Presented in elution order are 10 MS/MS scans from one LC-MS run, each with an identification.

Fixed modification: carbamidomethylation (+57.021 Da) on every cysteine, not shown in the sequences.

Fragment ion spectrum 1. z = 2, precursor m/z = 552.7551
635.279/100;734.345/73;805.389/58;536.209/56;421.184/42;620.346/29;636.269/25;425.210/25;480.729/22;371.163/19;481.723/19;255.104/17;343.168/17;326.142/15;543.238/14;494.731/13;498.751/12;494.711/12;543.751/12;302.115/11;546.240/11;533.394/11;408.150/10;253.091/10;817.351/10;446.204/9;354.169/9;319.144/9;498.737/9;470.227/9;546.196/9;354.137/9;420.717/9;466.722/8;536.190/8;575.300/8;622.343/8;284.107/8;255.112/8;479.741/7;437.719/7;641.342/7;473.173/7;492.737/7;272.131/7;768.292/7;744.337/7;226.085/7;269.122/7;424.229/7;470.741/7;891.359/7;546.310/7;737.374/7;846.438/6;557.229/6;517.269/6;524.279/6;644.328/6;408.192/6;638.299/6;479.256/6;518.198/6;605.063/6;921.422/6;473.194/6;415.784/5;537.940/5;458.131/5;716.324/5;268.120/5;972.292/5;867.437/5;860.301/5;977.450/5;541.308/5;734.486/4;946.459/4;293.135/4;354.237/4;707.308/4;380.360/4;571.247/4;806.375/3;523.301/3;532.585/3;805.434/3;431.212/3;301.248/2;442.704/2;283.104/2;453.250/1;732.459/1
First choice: AGGNAVVDGCGK, 0.90
Fragment ions: 421.184 (y4), 536.209 (y5), 635.279 (y6), 734.345 (y7), 805.389 (y8), 371.163 (b5), 470.227 (b6), 518.198 (y5-H2O), 716.324 (y7-H2O), 283.104 (b4-NH3), 354.137 (b5-NH3), 343.168 (a5), 543.751 (p-H2O^2)

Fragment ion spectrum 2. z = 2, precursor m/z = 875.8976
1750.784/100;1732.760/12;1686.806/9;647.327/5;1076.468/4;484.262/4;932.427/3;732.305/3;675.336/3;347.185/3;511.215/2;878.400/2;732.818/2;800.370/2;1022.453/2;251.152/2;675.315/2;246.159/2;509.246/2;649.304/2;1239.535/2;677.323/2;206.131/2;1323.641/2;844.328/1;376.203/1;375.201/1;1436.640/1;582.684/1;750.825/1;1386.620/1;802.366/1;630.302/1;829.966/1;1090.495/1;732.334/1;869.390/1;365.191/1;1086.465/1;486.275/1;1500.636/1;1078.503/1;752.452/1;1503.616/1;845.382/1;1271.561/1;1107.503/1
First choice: HLNFYGSSLSHM[Oxidation]DAR, 0.90
Fragment ions: 246.159 (y2), 732.305 (y6), 845.382 (y7), 932.427 (y8), 1076.468 (y10), 1239.535 (y11), 1386.620 (y12), 1500.636 (y13), 750.825 (y13^2), 251.152 (b2), 365.191 (b3), 675.315 (b5), 732.334 (b6), 1436.640 (y13-CH4SO), 347.185 (b3-H2O), 802.366 (b7-NH3), 647.327 (a5), 1750.784 (p)

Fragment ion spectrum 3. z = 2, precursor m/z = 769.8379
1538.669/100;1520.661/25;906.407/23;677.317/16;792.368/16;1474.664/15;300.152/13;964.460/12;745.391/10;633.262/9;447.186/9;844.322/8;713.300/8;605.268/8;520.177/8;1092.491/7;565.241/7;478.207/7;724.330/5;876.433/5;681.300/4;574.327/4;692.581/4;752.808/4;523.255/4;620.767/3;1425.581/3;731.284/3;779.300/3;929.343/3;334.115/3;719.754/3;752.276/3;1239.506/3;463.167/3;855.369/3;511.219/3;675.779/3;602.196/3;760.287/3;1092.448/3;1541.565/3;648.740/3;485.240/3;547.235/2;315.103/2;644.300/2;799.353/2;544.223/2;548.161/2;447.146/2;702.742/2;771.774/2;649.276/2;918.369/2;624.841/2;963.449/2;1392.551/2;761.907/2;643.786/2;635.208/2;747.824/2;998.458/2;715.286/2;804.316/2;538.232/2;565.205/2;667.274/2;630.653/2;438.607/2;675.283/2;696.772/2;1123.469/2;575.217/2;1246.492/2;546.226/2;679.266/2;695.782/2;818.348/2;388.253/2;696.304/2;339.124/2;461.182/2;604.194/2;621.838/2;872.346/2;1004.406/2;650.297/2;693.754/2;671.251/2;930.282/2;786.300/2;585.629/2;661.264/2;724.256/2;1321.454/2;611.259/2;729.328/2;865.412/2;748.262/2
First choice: LGEM[Oxidation]WNNLSDSEK, 0.99
Fragment ions: 478.207 (y4), 565.241 (y5), 792.368 (y7), 906.407 (y8), 1092.491 (y9), 1239.506 (y10), 1425.581 (y12), 713.300 (y12^2), 300.152 (b3), 447.186 (b4), 633.262 (b5), 1392.551 (b12), 461.182 (y4-NH3), 547.235 (y5-H2O), 538.232 (y9-NH3^2), 611.259 (y10-H2O^2), 675.779 (y11-H2O^2), 681.300 (y12-CH4SO^2), 844.322 (b7-NH3), 1246.492 (b11-NH3), 605.268 (a5), 1538.669 (p), 520.177 (GEM[Oxidation]W internal)

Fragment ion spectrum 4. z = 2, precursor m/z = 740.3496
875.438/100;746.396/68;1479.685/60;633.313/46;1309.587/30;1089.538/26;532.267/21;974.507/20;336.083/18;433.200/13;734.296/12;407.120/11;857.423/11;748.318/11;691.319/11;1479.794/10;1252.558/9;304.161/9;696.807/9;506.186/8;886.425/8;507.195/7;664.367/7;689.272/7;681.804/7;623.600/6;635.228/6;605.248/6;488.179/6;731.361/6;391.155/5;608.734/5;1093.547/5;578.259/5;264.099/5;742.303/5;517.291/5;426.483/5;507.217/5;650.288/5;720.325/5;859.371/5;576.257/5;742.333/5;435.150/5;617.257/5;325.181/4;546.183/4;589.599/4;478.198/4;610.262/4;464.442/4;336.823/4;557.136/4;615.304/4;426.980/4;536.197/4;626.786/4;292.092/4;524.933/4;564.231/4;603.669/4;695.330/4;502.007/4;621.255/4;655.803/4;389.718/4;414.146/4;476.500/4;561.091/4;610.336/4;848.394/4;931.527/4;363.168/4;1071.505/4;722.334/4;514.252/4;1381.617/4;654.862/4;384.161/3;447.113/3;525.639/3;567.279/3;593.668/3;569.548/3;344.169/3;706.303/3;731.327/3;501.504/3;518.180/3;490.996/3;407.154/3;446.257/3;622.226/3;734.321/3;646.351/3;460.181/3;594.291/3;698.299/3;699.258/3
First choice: VTM[Oxidation]QEELEGAQTK, 0.90
Fragment ions: 633.313 (y6), 746.396 (y7), 875.438 (y8), 605.248 (b5), 734.296 (b6), 615.304 (y6-H2O), 857.423 (y8-H2O), 681.804 (y12-H2O^2), 706.303 (a6), 1479.685 (p), 506.186 (TM[Oxidation]QE internal)

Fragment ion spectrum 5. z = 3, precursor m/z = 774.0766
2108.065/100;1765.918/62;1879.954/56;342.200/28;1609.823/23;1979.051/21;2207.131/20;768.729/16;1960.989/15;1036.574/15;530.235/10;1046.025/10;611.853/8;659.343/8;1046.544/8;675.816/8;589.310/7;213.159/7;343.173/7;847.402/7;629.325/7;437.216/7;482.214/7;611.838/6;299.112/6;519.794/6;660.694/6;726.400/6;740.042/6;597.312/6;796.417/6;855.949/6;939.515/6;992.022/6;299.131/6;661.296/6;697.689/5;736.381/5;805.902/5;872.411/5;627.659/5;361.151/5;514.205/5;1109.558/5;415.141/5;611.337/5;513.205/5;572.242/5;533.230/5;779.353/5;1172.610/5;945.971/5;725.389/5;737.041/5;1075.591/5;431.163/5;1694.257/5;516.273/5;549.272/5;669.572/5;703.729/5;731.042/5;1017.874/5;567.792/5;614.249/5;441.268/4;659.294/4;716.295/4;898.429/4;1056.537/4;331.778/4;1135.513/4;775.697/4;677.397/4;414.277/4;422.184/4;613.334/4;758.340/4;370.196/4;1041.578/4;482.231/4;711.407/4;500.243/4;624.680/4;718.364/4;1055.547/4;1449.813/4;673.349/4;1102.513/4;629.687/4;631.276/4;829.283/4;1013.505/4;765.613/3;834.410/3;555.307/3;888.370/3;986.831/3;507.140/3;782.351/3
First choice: IVEVNGVCVEGKPHGEVVSAIK, 0.90
Fragment ions: 939.515 (y9), 1036.574 (y10), 1449.813 (y14), 1609.823 (y15), 1765.918 (y17), 1879.954 (y18), 2108.065 (y20), 2207.131 (y21), 736.381 (y21^3), 213.159 (b2), 342.200 (b3), 441.268 (b4), 555.307 (b5), 711.407 (b7), 796.417 (y15-H2O^2), 1046.025 (y20-NH3^2)

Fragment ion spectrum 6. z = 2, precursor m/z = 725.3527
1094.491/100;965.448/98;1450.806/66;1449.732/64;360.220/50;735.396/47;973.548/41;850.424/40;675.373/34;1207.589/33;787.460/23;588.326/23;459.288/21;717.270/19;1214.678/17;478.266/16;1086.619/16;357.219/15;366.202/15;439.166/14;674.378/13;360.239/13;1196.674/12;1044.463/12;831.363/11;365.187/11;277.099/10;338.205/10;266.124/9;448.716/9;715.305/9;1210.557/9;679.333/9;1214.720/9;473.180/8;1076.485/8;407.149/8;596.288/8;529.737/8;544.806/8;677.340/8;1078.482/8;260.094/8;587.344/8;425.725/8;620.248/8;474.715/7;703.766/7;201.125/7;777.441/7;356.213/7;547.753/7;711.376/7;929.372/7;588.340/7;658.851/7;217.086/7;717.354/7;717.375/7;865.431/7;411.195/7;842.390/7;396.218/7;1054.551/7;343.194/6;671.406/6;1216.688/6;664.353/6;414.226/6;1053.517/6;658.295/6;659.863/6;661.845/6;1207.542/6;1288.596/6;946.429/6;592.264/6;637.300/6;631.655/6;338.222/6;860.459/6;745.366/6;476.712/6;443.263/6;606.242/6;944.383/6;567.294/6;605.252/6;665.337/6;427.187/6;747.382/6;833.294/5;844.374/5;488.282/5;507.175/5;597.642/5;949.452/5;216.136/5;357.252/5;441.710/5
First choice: ELLEDDFEVNVK, 0.99
Fragment ions: 360.220 (y3), 459.288 (y4), 588.340 (y5), 735.396 (y6), 850.424 (y7), 425.725 (y7^2), 965.448 (y8), 1094.491 (y9), 547.753 (y9^2), 1207.589 (y10), 356.213 (b3), 715.305 (b6), 343.194 (y3-NH3), 717.375 (y6-H2O), 474.715 (y8-NH3^2), 1076.485 (y9-H2O), 338.205 (b3-H2O), 844.374 (b7-H2O), 473.180 (LEDD internal)

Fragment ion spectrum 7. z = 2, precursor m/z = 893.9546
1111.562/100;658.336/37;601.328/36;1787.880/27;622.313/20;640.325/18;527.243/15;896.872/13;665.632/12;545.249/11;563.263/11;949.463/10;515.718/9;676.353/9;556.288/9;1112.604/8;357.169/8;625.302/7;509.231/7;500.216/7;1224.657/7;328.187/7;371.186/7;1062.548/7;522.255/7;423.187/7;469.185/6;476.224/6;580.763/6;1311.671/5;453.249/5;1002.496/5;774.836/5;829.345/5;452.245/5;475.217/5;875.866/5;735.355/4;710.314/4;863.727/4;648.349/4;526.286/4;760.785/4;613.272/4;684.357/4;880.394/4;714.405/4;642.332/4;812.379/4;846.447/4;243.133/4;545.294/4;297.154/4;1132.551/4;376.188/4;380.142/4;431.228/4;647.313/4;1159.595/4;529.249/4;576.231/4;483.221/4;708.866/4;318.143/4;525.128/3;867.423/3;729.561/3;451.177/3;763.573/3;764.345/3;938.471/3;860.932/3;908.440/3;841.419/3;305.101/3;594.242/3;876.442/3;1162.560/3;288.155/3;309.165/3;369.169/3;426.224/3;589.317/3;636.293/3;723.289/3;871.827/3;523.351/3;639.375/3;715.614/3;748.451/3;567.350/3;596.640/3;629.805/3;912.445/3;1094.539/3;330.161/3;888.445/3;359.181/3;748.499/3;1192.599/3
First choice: SSISTSLPDANLPDTIR, 0.90
Fragment ions: 601.328 (y5), 714.405 (y6), 1111.562 (y10), 556.288 (y10^2), 1224.657 (y11), 1311.671 (y12), 288.155 (b3), 563.263 (b6), 676.353 (b7), 888.445 (b9), 1094.539 (y10-NH3), 545.249 (b6-H2O), 658.336 (b7-H2O), 648.349 (a7)

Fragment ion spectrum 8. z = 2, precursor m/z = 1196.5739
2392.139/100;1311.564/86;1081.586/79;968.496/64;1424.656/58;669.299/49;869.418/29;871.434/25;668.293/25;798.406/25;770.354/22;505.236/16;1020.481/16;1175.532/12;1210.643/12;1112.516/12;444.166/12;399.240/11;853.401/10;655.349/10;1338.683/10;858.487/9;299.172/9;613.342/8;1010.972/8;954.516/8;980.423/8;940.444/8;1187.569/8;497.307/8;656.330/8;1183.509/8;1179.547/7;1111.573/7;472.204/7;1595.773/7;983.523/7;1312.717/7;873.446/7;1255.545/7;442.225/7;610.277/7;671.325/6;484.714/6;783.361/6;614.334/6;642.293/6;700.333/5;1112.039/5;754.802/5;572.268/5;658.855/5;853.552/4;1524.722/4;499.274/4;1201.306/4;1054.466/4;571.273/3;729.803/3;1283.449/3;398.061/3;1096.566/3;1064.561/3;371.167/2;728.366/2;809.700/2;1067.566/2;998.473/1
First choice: AVQVVDDAAVLGAEDATVYGDSAR, 0.90
Fragment ions: 505.236 (y5), 668.293 (y6), 1054.466 (y10), 1183.509 (y11), 1311.564 (y13), 1424.656 (y14), 299.172 (b3), 497.307 (b5), 798.406 (b8), 869.418 (b9), 968.496 (b10), 1081.586 (b11), 1338.683 (b14), 1524.722 (b16), 1064.561 (b11-NH3), 1187.569 (p-H2O^2), 2392.139 (p), 442.225 (QVVD internal)

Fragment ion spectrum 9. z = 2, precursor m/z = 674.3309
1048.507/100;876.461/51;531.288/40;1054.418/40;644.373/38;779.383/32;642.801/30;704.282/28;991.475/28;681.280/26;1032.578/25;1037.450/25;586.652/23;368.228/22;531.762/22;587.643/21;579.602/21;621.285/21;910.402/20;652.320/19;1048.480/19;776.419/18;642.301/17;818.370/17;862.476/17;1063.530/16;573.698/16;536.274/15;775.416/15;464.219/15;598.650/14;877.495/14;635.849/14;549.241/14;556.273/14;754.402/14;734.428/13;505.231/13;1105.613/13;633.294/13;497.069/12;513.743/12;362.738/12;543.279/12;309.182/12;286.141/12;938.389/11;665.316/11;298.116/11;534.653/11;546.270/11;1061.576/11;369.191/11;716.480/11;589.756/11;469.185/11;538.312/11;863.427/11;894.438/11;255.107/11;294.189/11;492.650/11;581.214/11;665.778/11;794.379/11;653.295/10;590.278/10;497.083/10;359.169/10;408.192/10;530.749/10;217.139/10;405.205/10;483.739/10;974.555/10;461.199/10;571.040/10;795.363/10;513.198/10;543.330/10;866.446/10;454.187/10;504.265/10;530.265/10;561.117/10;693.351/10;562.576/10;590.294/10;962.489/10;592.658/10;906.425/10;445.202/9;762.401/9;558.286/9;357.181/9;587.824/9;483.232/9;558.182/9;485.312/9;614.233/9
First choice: ADIGDTMIYLVH, 0.99
Fragment ions: 368.228 (y3), 531.288 (y4), 644.373 (y5), 775.416 (y6), 876.461 (y7), 991.475 (y8), 1048.507 (y9), 357.181 (b4), 704.282 (b7), 454.187 (b5-H2O), 665.316 (p-H2O^2), 286.141 (DIG internal), 408.192 (MIY internal)

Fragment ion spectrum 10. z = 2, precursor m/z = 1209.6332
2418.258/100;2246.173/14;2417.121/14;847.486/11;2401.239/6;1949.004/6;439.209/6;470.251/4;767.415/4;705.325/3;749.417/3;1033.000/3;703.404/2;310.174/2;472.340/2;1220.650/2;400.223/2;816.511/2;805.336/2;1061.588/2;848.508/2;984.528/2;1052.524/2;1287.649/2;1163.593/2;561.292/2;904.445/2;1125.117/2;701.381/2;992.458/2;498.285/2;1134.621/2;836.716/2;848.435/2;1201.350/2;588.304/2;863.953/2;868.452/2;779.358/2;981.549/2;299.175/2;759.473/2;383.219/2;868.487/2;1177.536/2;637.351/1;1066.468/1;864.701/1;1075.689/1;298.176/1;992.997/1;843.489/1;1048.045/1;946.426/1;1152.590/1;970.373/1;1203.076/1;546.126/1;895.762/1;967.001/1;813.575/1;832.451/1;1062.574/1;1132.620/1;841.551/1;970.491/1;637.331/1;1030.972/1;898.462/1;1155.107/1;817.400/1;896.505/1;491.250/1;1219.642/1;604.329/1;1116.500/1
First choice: ATPLSPTVTLSMSADVPLVVEYK, 0.99
Fragment ions: 310.174 (y2), 439.209 (y3), 637.351 (y5), 847.486 (y7), 1061.588 (y9), 1132.620 (y10), 1219.642 (y11), 1949.004 (y18), 2246.173 (y21), 383.219 (b4), 470.251 (b5), 767.415 (b8), 868.487 (b9), 981.549 (b10), 749.417 (b8-H2O), 2418.258 (p)

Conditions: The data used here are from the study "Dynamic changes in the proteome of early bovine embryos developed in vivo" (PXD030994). Organism: Bos taurus. Recorded for this sample: strain: Holstein (donor dams); material: pooled embryos; setting: developed in vivo; time: blastocyst. Peptides were generated by digestion with trypsin. Data acquired on timsTOF Pro.